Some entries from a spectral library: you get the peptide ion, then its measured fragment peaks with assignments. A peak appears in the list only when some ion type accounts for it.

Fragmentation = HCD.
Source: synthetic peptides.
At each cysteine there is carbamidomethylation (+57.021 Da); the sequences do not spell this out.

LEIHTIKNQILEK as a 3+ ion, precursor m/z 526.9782
- 110.071|5 H immonium
- 129.102|29 y1-H2O
- 130.086|10 y1-NH3
- 147.113|17 y1
- 215.139|34 a2
- 243.134|53 b2
- 251.149|7 IH internal
- 258.144|4 y2-H2O
- 276.156|6 y2
- 389.238|7 y3
- 408.577|5 y10^3
- 408.911|5 y10^3+i
- 436.764|10 y7^2
- 446.270|21 y11^3
- 465.279|5 IHTI internal
- 489.281|7 y12^3
- 502.323|7 y4
- 520.973|20 precursor-H2O^3
- 521.311|34 precursor-H2O^3+i
- 539.302|5 b9^2
- 543.828|31 y9^2
- 576.320|3 b5-H2O
- 594.328|7 b5
- 595.846|8 b10^2
- 603.353|13 y10-H2O^2
- 612.359|52 y10^2
- 630.385|4 y5
- 652.391|4 b11^2
- 659.900|13 y11-H2O^2
- 660.388|14 y11-NH3^2
- 668.900|100 y11^2
- 707.404|6 b6
- 716.910|7 b12^2
- 724.417|13 y12-H2O^2
- 726.415|5 y6-H2O
- 733.423|68 y12^2
- 744.424|13 y6
- 872.516|7 y7
- 1086.648|7 y9
Conf.: 0.99

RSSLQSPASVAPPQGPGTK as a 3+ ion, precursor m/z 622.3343
- 101.070|8 Q immonium
- 129.102|47 y1-H2O
- 130.086|6 y1-NH3
- 147.113|16 y1
- 238.119|28 SPA-H2O internal
- 240.135|16 ASV-H2O internal
- 256.128|12 SPA internal
- 258.145|6 ASV internal
- 321.170|7 b6-H2O^2
- 342.687|8 y7^2
- 369.699|6 b7-H2O^2
- 378.705|6 b7^2
- 380.191|8 PPQG internal
- 391.217|24 y8^2
- 402.234|9 y4
- 414.220|8 b8^2
- 444.254|7 b4
- 448.734|8 b9-H2O^2
- 459.256|17 y5
- 570.289|7 y6-NH3
- 572.316|20 b5
- 587.308|8 y6
- 631.351|12 a6
- 641.335|13 b6-H2O
- 642.329|9 b6-NH3
- 659.347|50 b6
- 684.366|39 y7
- 763.412|9 y8-H2O
- 781.420|100 y8
- 827.447|19 b8
- 852.454|20 y9
- 896.461|34 b9-H2O
- 914.474|24 b9
- 1056.573|13 a11
- 1084.558|13 b11
Conf.: 0.99

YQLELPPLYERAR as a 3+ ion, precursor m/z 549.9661
- 136.076|49 Y immonium
- 175.119|4 y1
- 183.149|1 LP-CO internal
- 211.144|1 LP internal
- 215.139|4 LE-CO internal
- 225.123|1 LE-H2O internal
- 243.134|9 LE internal
- 264.134|2 a2
- 275.102|9 b2-NH3
- 292.129|26 b2
- 356.218|1 LEL internal
- 402.257|2 y3
- 405.214|3 b3
- 452.754|6 y7^2
- 471.261|1 PPLY internal
- 492.277|2 y8-H2O^2
- 492.767|12 y8-NH3^2
- 501.280|64 y8^2
- 531.296|1 y4
- 534.257|1 b4
- 557.822|29 y9^2
- 613.336|5 y10-H2O^2
- 622.343|29 y10^2
- 678.885|100 y11^2
- 694.364|1 y5
- 733.909|1 y12-H2O^2
- 734.401|23 y12-NH3^2
- 742.915|5 y12^2
- 887.472|3 y7-NH3
- 904.496|5 y7
- 984.527|3 y8-NH3
- 1001.556|7 y8
Conf.: 0.99

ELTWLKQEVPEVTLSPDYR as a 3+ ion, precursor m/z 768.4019
- 101.070|12 Q immonium
- 102.054|15 a1
- 136.075|33 Y immonium
- 159.091|21 W immonium
- 175.119|50 y1
- 215.139|53 a2
- 216.140|11 a2+i
- 225.122|11 b2-H2O
- 243.133|36 b2
- 326.169|36 b3-H2O
- 338.181|100 y2
- 357.175|15 QEV internal
- 485.269|11 KQEV internal
- 512.253|16 b4-H2O
- 533.240|9 y4-NH3
- 550.256|28 y4
- 637.296|44 y5
- 750.378|25 y6
- 851.427|42 y7
- 899.494|12 b7
- 950.491|32 y8
- 1028.552|23 b8
- 1079.537|17 y9
- 1127.604|9 b9
- 1176.594|32 y10
- 1642.814|12 y14-H2O
Conf.: 0.99

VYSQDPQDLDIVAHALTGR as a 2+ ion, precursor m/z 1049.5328
- 136.075|2 Y immonium
- 175.117|5 y1
- 216.096|4 SQ internal
- 226.118|2 PQ internal
- 232.140|8 y2
- 235.144|12 a2
- 244.092|2 QD internal
- 263.139|13 b2
- 331.125|23 SQD internal
- 333.189|13 y3
- 341.145|6 QDP internal
- 350.172|6 b3
- 446.272|14 y4
- 454.228|1 PQDL internal
- 456.171|2 DPQD internal
- 460.217|3 b4-H2O
- 478.233|2 b4
- 494.190|5 YSQD internal
- 517.310|25 y5
- 565.259|2 a5
- 569.255|7 PQDLD internal
- 575.245|3 b5-H2O
- 576.228|2 b5-NH3
- 593.256|32 b5
- 654.369|25 y6
- 682.345|2 PQDLDI internal
- 725.405|35 y7
- 744.406|2 y14-H2O^2
- 753.407|100 y14^2
- 802.413|2 y15-NH3^2
- 810.918|17 y15^2
- 818.372|3 b7
- 824.471|20 y8
- 866.441|4 y16-NH3^2
- 874.948|6 y16^2
- 909.465|3 y17-H2O^2
- 909.952|3 y17-NH3^2
- 918.466|35 y17^2
- 933.383|7 b8
- 937.564|17 y9
- 1000.000|8 y18^2
- 1029.459|2 b9-NH3
- 1040.523|14 precursor-H2O^2
- 1041.025|33 precursor-NH3^2
- 1046.484|4 b9
- 1047.487|4 b9+i
- 1052.585|23 y10
- 1143.486|2 b10-H2O
- 1161.512|6 b10
- 1165.670|16 y11
- 1274.590|5 b11
- 1280.700|11 y12
- 1373.652|4 b12
- 1408.753|4 y13
- 1444.673|2 b13
- 1487.786|2 y14-H2O
- 1505.808|54 y14
- 1581.762|5 b14
- 1620.828|10 y15
- 1652.771|4 b15
- 1765.869|4 b16
Conf.: 0.99